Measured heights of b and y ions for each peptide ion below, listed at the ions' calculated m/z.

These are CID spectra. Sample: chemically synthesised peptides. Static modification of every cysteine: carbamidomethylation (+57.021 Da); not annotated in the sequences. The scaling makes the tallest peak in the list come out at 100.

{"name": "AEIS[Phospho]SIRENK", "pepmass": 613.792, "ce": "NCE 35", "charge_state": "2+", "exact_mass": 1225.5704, "masses": [201.09, 261.16, 314.17, 373.71, 390.20, 419.20, 457.21, 481.17, 513.75, 540.74, 546.30, 568.20, 578.27, 659.38, 681.29, 746.42, 837.39, 913.41, 966.43, 1026.50, 1080.47], "heights": [39, 84, 22, 11, 24, 1, 24, 7, 92, 7, 100, 19, 20, 14, 2, 82, 24, 55, 66, 12, 29], "assignment": ["b2", "y2", "b3", "y6^2", "y3", "b7^2", "y7^2", "b4", "y8^2", "b9^2", "y4", "b5", "y9^2", "y5", "b6", "y6", "b7", "y7", "b8", "y8", "b9"]}

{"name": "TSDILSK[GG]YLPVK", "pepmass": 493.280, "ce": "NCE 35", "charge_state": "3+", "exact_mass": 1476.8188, "masses": [147.11, 189.09, 228.66, 304.11, 310.19, 343.23, 417.20, 430.23, 431.26, 456.32, 474.78, 511.76, 530.28, 531.32, 568.30, 587.86, 617.31, 619.38, 645.38, 666.36, 688.89, 859.45, 861.52, 948.55, 1022.52], "heights": [2, 7, 2, 6, 2, 45, 9, 2, 24, 18, 44, 7, 13, 30, 5, 14, 5, 30, 100, 1, 28, 4, 1, 4, 2], "assignment": ["y1", "b2", "y4^2", "b3", "y5^2", "y3", "b4", "b7^2", "y6^2", "y4", "y7^2", "b8^2", "b5", "y8^2", "b9^2", "y9^2", "b6", "y5", "y10^2", "b11^2", "y11^2", "b7", "y6", "y7", "b8"]}

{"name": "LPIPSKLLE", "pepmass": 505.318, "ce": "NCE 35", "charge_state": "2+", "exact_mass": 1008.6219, "masses": [211.14, 261.14, 324.23, 343.71, 375.25, 400.25, 431.79, 448.78, 589.36, 636.41, 686.41, 749.49, 799.49, 862.58, 896.55], "heights": [25, 2, 19, 6, 2, 18, 7, 26, 2, 1, 100, 3, 15, 8, 2], "assignment": ["b2", "y2", "b3", "y6^2", "b7^2", "y7^2", "b8^2", "y8^2", "y5", "b6", "y6", "b7", "y7", "b8", "y8"]}

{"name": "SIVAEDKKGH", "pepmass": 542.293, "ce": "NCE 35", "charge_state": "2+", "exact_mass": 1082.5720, "masses": [156.08, 201.12, 213.10, 300.19, 341.19, 357.18, 371.23, 372.20, 392.70, 442.24, 464.76, 469.29, 498.78, 500.27, 584.32, 615.30, 713.36, 743.39, 784.39, 871.49, 883.46, 928.51], "heights": [6, 13, 4, 14, 5, 3, 3, 1, 18, 100, 9, 22, 15, 5, 15, 8, 24, 3, 46, 11, 23, 20], "assignment": ["y1", "b2", "y2", "b3", "y3", "y6^2", "b4", "b7^2", "y7^2", "y8^2", "b9^2", "y4", "y9^2", "b5", "y5", "b6", "y6", "b7", "y7", "b8", "y8", "b9"]}

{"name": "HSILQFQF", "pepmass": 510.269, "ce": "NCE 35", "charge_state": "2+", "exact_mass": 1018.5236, "masses": [166.09, 290.17, 294.14, 338.18, 363.70, 427.73, 441.21, 451.27, 569.27, 579.32, 682.36, 726.39, 854.45], "heights": [34, 3, 20, 5, 27, 92, 50, 24, 12, 100, 5, 37, 88], "assignment": ["y1", "b5^2", "y2", "b3", "b6^2", "b7^2", "y3", "b4", "y4", "b5", "y5", "b6", "b7"]}

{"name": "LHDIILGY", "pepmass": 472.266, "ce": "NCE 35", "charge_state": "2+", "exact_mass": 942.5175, "masses": [182.08, 239.10, 240.13, 352.19, 353.22, 366.18, 381.73, 415.72, 465.27, 479.26, 592.35, 705.43, 762.45], "heights": [34, 66, 8, 39, 7, 2, 11, 1, 2, 6, 52, 100, 48], "assignment": ["y1", "y2", "b4^2", "y3", "b6^2", "b3", "b7^2", "y7^2", "y4", "b4", "b5", "b6", "b7"]}

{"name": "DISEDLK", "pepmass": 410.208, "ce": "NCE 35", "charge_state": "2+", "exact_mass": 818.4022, "masses": [229.12, 260.20, 316.15, 504.27, 560.22, 591.30], "heights": [32, 3, 1, 3, 3, 100], "assignment": ["b2", "y2", "b3", "y4", "b5", "y5"]}

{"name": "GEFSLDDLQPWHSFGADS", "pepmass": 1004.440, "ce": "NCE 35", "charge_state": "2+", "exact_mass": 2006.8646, "masses": [334.14, 349.14, 421.17, 496.20, 502.22, 534.26, 566.25, 583.24, 649.28, 713.33, 720.29, 737.82, 756.84, 764.31, 794.36, 830.38, 837.87, 858.89, 877.39, 894.40, 906.37, 911.41, 951.92, 975.93, 1102.51, 1131.49, 1244.57, 1288.58, 1359.60, 1425.64, 1474.62, 1512.68, 1587.71, 1659.74, 1674.74, 1716.77], "heights": [2, 2, 10, 4, 1, 6, 2, 7, 12, 9, 46, 3, 5, 13, 8, 21, 17, 14, 63, 74, 11, 27, 100, 4, 3, 24, 16, 9, 23, 12, 20, 7, 6, 17, 3, 2], "assignment": ["b3", "y4", "b4", "y5", "y9^2", "b5", "y10^2", "y6", "b6", "b12^2", "y7", "y13^2", "b13^2", "b7", "y14^2", "b14^2", "y15^2", "b15^2", "b8", "b16^2", "y8", "y16^2", "b17^2", "y17^2", "b10", "y10", "y11", "b11", "y12", "b12", "y13", "b13", "y14", "b14", "y15", "b15"]}

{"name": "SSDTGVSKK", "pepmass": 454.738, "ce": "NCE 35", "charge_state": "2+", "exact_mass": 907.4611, "masses": [147.11, 175.07, 290.10, 310.19, 362.24, 367.71, 381.69, 391.15, 411.22, 448.17, 461.31, 518.33, 547.24, 619.38, 634.27, 734.40, 762.36, 821.44], "heights": [21, 21, 24, 18, 35, 21, 12, 18, 21, 76, 9, 53, 12, 100, 6, 65, 9, 6], "assignment": ["y1", "b2", "b3", "y6^2", "y3", "y7^2", "b8^2", "b4", "y8^2", "b5", "y4", "y5", "b6", "y6", "b7", "y7", "b8", "y8"]}

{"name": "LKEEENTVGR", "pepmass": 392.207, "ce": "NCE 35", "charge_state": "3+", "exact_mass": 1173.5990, "masses": [166.11, 175.12, 216.63, 232.14, 242.19, 250.64, 273.65, 315.16, 331.21, 338.17, 371.23, 372.18, 402.70, 422.71, 432.26, 467.22, 472.24, 500.27, 531.26, 546.30, 629.31, 743.36, 844.40], "heights": [5, 7, 10, 100, 28, 1, 8, 27, 89, 4, 26, 42, 2, 43, 35, 22, 17, 10, 18, 10, 15, 10, 7], "assignment": ["y3^2", "y1", "y4^2", "y2", "b2", "b4^2", "y5^2", "b5^2", "y3", "y6^2", "b3", "b6^2", "y7^2", "b7^2", "y4", "y8^2", "b8^2", "b4", "y9^2", "y5", "b5", "b6", "b7"]}

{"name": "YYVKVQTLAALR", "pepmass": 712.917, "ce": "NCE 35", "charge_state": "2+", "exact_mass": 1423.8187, "masses": [288.20, 327.13, 359.24, 426.20, 430.28, 500.32, 543.36, 549.85, 554.30, 625.86, 631.39, 644.41, 653.37, 772.47, 781.42, 871.54, 882.47, 995.56, 999.63, 1066.59, 1098.70, 1137.63, 1250.71], "heights": [2, 25, 5, 12, 11, 30, 9, 44, 8, 4, 10, 22, 24, 85, 7, 100, 3, 6, 37, 6, 15, 3, 4], "assignment": ["y2", "b2", "y3", "b3", "y4", "y9^2", "y5", "y10^2", "b4", "b11^2", "y11^2", "y6", "b5", "y7", "b6", "y8", "b7", "b8", "y9", "b9", "y10", "b10", "b11"]}